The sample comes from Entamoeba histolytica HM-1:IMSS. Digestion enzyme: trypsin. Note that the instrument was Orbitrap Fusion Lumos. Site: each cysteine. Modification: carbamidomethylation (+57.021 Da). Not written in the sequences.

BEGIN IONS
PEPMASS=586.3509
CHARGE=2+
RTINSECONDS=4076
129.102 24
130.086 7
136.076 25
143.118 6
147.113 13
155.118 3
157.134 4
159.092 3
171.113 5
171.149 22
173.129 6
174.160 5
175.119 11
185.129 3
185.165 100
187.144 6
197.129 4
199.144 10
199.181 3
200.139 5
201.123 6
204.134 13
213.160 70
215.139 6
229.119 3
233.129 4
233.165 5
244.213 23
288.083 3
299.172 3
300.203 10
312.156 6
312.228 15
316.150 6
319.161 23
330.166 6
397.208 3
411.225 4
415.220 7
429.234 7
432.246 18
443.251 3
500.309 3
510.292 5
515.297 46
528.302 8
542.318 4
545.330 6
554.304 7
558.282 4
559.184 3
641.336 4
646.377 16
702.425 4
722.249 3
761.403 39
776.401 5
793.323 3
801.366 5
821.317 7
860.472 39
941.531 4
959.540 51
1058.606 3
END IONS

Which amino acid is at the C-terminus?
Residue: lysine (K).

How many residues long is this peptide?
Length: 11 residues.

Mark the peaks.
129.10 y1-H2O | 130.09 y1-NH3 | 147.11 y1 | 171.15 internal VV-CO | 185.17 a2 | 187.14 internal TL-CO | 197.13 internal TL-H2O | 199.14 internal VV | 201.12 internal IN(+0.98)-CO | 204.13 y2 | 213.16 b2 | 215.14 internal TL | 229.12 internal IN(+0.98) | 312.16 internal DTL-H2O | 312.23 b3 | 316.15 internal VDT | 319.16 y3 | 330.17 internal DTL | 415.22 y4-NH3 | 429.23 internal VDTL | 432.25 y4 | 443.25 internal DTLI | 528.30 y5-NH3 | 545.33 y5 | 646.38 y6 | 761.40 y7 | 860.47 y8 | 941.53 y9-H2O | 959.54 y9 | 1058.61 y10

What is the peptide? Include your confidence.
LVVVDTLIN(+0.98)GK
Reliability: secure

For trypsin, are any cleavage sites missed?
The peptide contains none.